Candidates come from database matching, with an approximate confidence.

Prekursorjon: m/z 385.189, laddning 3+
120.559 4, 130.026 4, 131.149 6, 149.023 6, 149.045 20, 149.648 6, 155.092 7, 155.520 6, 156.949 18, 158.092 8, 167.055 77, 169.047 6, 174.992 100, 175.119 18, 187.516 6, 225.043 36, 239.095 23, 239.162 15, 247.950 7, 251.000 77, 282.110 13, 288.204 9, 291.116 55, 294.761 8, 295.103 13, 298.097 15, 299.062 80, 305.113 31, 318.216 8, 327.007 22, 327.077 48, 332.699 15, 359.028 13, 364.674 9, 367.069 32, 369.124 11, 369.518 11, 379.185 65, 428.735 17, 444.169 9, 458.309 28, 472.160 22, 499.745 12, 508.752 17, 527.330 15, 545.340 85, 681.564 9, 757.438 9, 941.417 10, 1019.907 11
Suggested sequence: HC(+57.02)SSHSGLIR
Match probability: 99%
Alternatives: none in contention
Modified residues: carbamidomethylation on C2
Monoisotopic mass: 1152.5458 Da
Share of listed intensity explained: 32%
Protein's organism: Candida albicans
Neutral mass: 1152.545 Da
Residues the ladder does not order: G7-L8
Matched peaks:
120.559 4 <none>, 130.026 4 <none>, 131.149 6 <none>, 149.023 6 <none>, 149.045 20 <none>, 149.648 6 <none>, 155.092 7 <none>, 155.520 6 <none>, 156.949 18 <none>, 158.092 8 <y1-NH3+>, 167.055 77 <none>, 169.047 6 <none>, 174.992 100 <none>, 175.119 18 <y1+>, 187.516 6 <none>, 225.043 36 <none>, 239.095 23 <none>, 239.162 15 <none>, 247.950 7 <none>, 251.000 77 <none>, 282.110 13 <none>, 288.204 9 <y2+>, 291.116 55 <none>, 294.761 8 <none>, 295.103 13 <none>, 298.097 15 <b2+>, 299.062 80 <none>, 305.113 31 <b5++>, 318.216 8 <none>, 327.007 22 <none>, 327.077 48 <none>, 332.699 15 <y6-H2O++>, 359.028 13 <none>, 364.674 9 <none>, 367.069 32 <none>, 369.124 11 <none>, 369.518 11 <none>, 379.185 65 <parent-H2O+++>, 428.735 17 <y8++>, 444.169 9 <a4+>, 458.309 28 <y4+>, 472.160 22 <b4+>, 499.745 12 <y9-H2O++>, 508.752 17 <y9++>, 527.330 15 <y5-H2O+>, 545.340 85 <y5+>, 681.564 9 <none>, 757.438 9 <none>, 941.417 10 <none>, 1019.907 11 <none>

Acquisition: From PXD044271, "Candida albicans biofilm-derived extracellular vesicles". The sample comes from Candida albicans. Conditions of this sample: strain: SC5314; material: biofilm-derived extracellular vesicles; medium: RPMI 1640 with HEPES; time: 48 h biofilm growth. The enzyme used for digestion was trypsin. The experiment used Q Exactive HF as its mass spectrometer.